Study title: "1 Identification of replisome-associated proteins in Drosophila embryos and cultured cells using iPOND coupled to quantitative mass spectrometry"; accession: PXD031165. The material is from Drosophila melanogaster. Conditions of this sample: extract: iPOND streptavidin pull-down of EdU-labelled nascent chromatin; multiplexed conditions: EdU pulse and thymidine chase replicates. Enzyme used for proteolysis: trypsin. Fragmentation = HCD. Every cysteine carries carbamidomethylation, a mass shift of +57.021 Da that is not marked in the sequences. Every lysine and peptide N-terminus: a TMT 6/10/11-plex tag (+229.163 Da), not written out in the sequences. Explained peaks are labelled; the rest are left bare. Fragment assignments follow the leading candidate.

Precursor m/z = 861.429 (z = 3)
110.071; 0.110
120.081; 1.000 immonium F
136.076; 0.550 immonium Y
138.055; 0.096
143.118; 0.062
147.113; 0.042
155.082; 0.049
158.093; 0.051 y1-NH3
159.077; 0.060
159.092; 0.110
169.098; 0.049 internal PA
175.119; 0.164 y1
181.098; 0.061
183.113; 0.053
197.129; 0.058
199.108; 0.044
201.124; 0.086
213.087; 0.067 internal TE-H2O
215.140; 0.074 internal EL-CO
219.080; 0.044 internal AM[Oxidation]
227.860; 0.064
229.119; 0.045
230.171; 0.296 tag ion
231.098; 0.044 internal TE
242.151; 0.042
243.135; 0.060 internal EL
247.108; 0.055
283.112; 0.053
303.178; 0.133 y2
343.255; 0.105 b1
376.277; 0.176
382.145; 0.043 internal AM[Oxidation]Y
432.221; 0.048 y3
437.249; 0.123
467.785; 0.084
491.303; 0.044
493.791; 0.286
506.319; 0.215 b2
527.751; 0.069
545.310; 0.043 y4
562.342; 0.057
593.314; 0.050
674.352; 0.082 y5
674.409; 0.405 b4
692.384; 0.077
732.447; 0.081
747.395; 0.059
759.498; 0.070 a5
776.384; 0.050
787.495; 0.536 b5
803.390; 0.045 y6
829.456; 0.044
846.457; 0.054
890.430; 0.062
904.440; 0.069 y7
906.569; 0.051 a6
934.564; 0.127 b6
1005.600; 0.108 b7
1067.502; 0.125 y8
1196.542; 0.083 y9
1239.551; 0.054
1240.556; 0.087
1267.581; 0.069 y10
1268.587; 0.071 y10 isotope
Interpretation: LYPALFAM[Oxidation]YAEYTEELEQR
Certainty: very strong, 99%
Modified residues: oxidation on M8 | Calculated monoisotopic mass: 2581.2613 Da | Matched intensity: 65% | Protein match: Ribonuclease Z, mitochondrial (RNaseZ, Q8MKW7) | Protein's organism: Drosophila melanogaster | Measured neutral mass: 2581.265 Da | Order not shown by the fragments: P3-A4, M8-Y9